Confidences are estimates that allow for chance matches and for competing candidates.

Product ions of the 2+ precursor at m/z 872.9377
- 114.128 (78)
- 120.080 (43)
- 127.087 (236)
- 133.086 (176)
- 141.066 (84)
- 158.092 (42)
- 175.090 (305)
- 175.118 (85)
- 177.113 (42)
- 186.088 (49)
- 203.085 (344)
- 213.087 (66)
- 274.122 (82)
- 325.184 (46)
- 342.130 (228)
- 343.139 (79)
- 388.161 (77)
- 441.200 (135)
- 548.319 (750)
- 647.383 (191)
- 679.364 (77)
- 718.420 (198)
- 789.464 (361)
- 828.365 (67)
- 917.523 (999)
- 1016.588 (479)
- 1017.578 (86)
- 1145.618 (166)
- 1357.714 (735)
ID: AMANPDEVGAAAVPYLR
Assignment confidence: firm
PTMs: none
Formula: C76H121N21O24S
Monoisotopic mass: 1743.8614 Da
Precursor error: -0.3 ppm
Share of listed intensity explained: 86%
Bond coverage: 11 of 16
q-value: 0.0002
Measured neutral mass: 1743.861 Da
Order not fixed by the main ion series: A1-M2, P5-D6, G9-A10, P14-L16
Matched peaks: y9 at 917.523, y4 at 548.319, y13 at 1357.714, y10 at 1016.588, y7 at 789.464, b2 at 203.085, a2 at 175.090, int PDE at 342.130, y6 at 718.420, y5 at 647.383, y11 at 1145.618, int PDEV at 441.200, y1 at 175.118, b3 at 274.122, y13^2+ at 679.364, b4 at 388.161, b8 at 828.365, int PD at 213.087, int AN at 186.088, y1-NH3 at 158.092

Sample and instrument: Proteins were proteolysed with trypsin. Which instrument and fragmentation? Q Exactive HF and HCD.